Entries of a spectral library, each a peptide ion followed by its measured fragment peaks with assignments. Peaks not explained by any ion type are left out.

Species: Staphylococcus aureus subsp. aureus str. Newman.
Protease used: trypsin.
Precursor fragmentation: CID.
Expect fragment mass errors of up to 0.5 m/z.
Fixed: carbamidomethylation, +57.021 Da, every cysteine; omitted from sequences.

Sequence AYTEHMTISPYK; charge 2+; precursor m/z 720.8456
310.2 118 y2
407.2 432 y3
488.9 399 y8++
494.3 662 y4
553.4 147 y9++
574.4 131 a5
602.3 214 b5
603.8 512 y10++
607.4 211 y5
685.5 464 y11++
708.4 504 y6
709.3 128 y6 iso1
711.8 999 parent-H2O++
733.3 154 b6
816.4 96 b7-H2O
834.3 164 b7
839.5 627 y7
929.5 292 b8-H2O
930.4 104 b8-H2O iso1
947.5 409 b8
976.6 805 y8
977.7 104 y8 iso1
1016.5 259 b9-H2O
1034.6 225 b9
1105.6 366 y9
1206.7 249 y10
1294.7 143 b11
Assignment confidence: 99%

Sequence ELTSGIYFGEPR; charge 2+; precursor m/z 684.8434
272.2 195 y2
326.2 48 b3-H2O
401.3 80 y3
458.3 261 y4
470.3 106 b5-H2O
563.9 108 y10++
573.5 50 a6
583.3 268 b6-H2O
601.4 133 b6
605.4 400 y5
675.7 385 parent-H2O++
746.4 179 b7-H2O
764.5 64 b7
768.5 999 y6
881.6 154 y7
893.6 173 b8-H2O
911.6 85 b8
938.6 220 y8
968.6 46 b9
1025.6 152 y9
1079.7 50 b10-H2O
1097.6 120 b10
1126.7 160 y10
Assignment confidence: 99%

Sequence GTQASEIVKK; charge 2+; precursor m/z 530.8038
269.1 47 b3-H2O
287.2 29 b3
330.3 24 a4
358.2 35 b4
374.3 31 y3
443.1 369 y8-H2O++
451.8 155 y8++
487.4 65 y4
488.5 20 y4 iso1
521.6 999 parent-H2O++
616.5 40 y5
669.3 29 b7-H2O
687.5 33 b7
703.5 242 y6
704.5 20 y6 iso1
756.6 27 y7-H2O
768.5 57 b8-H2O
774.6 290 y7
786.5 55 b8
902.6 69 y8
Assignment confidence: 99%